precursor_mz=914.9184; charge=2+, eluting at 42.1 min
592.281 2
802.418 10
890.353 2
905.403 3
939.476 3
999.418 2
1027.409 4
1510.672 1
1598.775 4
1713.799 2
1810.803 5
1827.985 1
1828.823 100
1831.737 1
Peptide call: DDKDETWHPIGSSWR [90%]
Chemical formula: C80H113N23O27; Share of listed intensity explained: 92%; Cleavages seen: 5 of 14; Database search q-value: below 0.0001; Neutral mass: 1827.822 Da; Residues the ladder does not order: K3-W7, P9-I10, G11-R15
Labelled peaks: parent (1828.823), y7 (802.418), b8 (1027.409), y13 (1598.775), y8 (939.476), y14 (1713.799), b7 (890.353), a8 (999.418), y5 (592.281)

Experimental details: Digest: trypsin. Instrument: timsTOF Pro.